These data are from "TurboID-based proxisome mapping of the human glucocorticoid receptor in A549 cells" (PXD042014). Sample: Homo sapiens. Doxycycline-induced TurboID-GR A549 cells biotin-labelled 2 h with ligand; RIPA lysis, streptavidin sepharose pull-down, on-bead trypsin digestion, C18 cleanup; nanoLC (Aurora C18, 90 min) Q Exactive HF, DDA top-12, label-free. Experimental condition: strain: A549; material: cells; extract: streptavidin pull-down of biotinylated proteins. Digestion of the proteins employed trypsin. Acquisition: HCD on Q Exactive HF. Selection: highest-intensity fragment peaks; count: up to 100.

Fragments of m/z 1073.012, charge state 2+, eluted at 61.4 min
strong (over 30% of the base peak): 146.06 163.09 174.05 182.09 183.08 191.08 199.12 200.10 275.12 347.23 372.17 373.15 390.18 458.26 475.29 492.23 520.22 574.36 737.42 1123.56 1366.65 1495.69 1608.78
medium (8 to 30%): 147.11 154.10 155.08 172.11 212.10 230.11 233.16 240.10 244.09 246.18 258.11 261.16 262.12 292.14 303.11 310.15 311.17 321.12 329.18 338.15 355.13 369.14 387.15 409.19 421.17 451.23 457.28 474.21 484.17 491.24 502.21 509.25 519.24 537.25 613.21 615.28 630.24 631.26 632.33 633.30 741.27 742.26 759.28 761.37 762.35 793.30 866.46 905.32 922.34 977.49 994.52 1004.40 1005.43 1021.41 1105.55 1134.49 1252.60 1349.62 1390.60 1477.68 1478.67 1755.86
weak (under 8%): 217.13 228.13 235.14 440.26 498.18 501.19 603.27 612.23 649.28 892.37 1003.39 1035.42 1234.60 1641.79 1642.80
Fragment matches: y1 = 147.11 | y2 = 246.18 | y3 = 347.23 | y4 = 475.29 | y5 = 574.36 | y6 = 737.42 | y7 = 866.46 | y8 = 994.52 | y9 = 1123.56 | y10 = 1252.60 | y11 = 1366.65 | y12 = 1495.69 | y13 = 1608.78 | b2 = 200.10 | b3 = 390.18 | b4 = 537.25 | y4-H2O = 457.28 | y4-NH3 = 458.26 | y8-NH3 = 977.49 | y9-H2O = 1105.55 | y10-H2O = 1234.60 | y11-NH3 = 1349.62 | y12-H2O = 1477.68 | y12-NH3 = 1478.67 | b2-H2O = 182.09 | b2-NH3 = 183.08 | b3-H2O = 372.17 | b3-NH3 = 373.15 | b4-H2O = 519.24 | b4-NH3 = 520.22 | b5-NH3 = 633.30 | b8-NH3 = 1005.43 | b11-H2O = 1390.60 | a2 = 172.11 | a4 = 509.25 | int QT-H2O = 212.10 | int VQ = 228.13 | int QT = 230.11 | int FI-CO = 233.16 | int EQ-H2O = 240.10 | int EN = 244.09 | int EQ = 258.11 | int FI = 261.16 | int AW[Trp->Kynurenin] = 262.12 | int W[Trp->Kynurenin]F-CO = 310.15 | int VQT-H2O = 311.17 | int VQT = 329.18 | int W[Trp->Kynurenin]F = 338.15 | int EEQ-H2O = 369.14 | int EEQ = 387.15 | int AW[Trp->Kynurenin]F = 409.19 | int QEY = 421.17 | int W[Trp->Kynurenin]FI = 451.23 | int NEEQ = 501.19
Putative IDs: {"QAW[Trp->Kynurenin]FIENEEQEYVQTVK": "good, 90%"}
Monoisotopic mass: 2144.0062 Da
Bonds covered: 15 of 16
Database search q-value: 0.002
Taxon: Homo sapiens